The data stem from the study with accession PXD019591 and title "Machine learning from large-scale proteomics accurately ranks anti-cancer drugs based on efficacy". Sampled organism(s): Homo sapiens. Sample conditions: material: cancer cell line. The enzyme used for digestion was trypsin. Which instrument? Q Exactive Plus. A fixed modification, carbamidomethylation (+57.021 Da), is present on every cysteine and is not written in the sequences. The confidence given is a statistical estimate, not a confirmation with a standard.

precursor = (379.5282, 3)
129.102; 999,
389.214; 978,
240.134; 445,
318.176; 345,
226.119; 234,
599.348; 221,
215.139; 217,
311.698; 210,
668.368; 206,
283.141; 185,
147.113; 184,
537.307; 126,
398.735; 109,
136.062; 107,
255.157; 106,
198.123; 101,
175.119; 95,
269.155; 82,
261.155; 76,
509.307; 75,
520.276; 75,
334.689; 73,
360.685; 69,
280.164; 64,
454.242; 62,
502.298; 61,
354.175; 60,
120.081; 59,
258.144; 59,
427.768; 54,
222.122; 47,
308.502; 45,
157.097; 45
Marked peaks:
- y1, 147.113
- y2, 261.155
- y3, 318.176
- y4, 389.214
- y5, 502.298
- y6, 599.348
- y1-H2O, 129.102
- y7-H3PO4, 668.368
- y7-H3PO4++, 334.689
- y8-H3PO4++, 398.735
- b5-H3PO4, 537.307
- b5-H3PO4++, 269.155
- a2, 215.139
- int. EK-H2O, 240.134
- int. EK, 258.144
Best hit: LEKS[+79.9663]PLAGNK 99%
Modified residues: phosphorylation on S4
Calculated mass: 1135.5638 Da
Precursor mass error: -0.9 ppm
Cleavages seen: 6 of 9
Protein match: Lysine-specific demethylase PHF2 (PHF2, O75151)
Residues: 622-631
Taxon: Homo sapiens
Precursor neutral mass: 1135.563 Da
Order not fixed by the main ion series: L1-S4